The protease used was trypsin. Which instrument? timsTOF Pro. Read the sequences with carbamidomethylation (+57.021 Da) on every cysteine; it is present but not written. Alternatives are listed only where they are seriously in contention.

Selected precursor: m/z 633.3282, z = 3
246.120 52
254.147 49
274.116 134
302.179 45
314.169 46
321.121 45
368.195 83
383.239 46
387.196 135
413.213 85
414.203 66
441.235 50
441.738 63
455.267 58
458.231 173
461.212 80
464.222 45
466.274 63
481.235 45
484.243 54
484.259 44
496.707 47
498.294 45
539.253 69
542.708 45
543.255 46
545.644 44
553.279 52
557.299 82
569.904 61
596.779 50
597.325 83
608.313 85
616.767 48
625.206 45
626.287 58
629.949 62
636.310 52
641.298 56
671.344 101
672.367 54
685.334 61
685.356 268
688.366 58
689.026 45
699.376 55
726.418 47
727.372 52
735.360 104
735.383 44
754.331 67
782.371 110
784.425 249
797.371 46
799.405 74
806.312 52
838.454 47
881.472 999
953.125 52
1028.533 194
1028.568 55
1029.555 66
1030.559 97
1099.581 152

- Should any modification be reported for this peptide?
  No, none.

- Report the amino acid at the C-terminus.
  K, lysine.

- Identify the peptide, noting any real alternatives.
  SWLAVNQAFPVSNTHVK [99%]

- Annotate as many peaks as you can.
  246.120  a2+
274.116  b2+
383.239  y3+
387.196  b3+
413.213  int AVNQ
441.235  y8++
458.231  b4+
461.212  int NQAF
466.274  y4-H2O+
557.299  b5+
671.344  b6+
685.356  y6+
782.371  b7-NH3+
784.425  y7+
799.405  b7+
881.472  y8+
1028.533  y9+
1099.581  y10+

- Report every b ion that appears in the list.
  b2, b3, b4, b5, b6 and b7.